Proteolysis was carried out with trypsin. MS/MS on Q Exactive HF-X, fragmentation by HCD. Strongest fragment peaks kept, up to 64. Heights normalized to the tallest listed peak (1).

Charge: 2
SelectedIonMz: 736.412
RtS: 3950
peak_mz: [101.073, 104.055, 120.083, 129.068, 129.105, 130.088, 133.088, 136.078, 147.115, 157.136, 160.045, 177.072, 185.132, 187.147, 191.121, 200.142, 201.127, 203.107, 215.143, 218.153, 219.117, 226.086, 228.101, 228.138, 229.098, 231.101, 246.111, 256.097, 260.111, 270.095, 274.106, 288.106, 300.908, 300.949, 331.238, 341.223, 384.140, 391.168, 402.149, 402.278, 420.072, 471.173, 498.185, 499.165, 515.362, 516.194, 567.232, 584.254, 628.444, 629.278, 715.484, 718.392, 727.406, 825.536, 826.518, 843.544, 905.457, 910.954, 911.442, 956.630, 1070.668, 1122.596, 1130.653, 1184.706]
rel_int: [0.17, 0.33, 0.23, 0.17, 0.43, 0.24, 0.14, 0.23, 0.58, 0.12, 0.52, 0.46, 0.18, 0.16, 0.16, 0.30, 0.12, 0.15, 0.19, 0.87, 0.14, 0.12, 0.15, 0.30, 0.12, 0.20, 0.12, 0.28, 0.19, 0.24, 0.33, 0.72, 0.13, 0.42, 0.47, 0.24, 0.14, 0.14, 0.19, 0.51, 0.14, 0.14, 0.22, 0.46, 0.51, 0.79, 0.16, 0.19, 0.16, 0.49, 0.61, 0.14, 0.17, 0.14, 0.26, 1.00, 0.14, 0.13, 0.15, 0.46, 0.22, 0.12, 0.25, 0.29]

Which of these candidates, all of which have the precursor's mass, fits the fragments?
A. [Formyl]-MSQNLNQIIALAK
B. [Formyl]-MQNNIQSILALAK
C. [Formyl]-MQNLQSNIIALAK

Selected: B, [Formyl]-MQNNIQSILALAK. The counts of b and y ions that match are 7 for A, 16 for B and 11 for C.

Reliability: high
Peak labels: 101.07 is imm(Q) | 104.06 is imm(M) | 129.11 is y1-18 | 130.09 is y1-17 | 147.12 is y1 | 157.14 is internal-LA-28 | 160.05 is b1 | 185.13 is internal-LA | 200.14 is y2-18 | 201.13 is y2-17 | 218.15 is y2 | 228.14 is internal-NI | 229.10 is internal-NN | 260.11 is a2 | 270.10 is b2-18 | 288.11 is b2 | 331.24 is y3 | 384.14 is b3-18 | 402.15 is b3 | 402.28 is y4 | 498.19 is b4-18 | 499.17 is b4-17 | 515.36 is y5 | 516.19 is b4 | 628.44 is y6 | 629.28 is b5 | 715.48 is y7 | 727.41 is prec-18(2+) | 825.54 is y8-18 | 826.52 is y8-17 | 843.54 is y8 | 956.63 is y9 | 1070.67 is y10 | 1184.71 is y11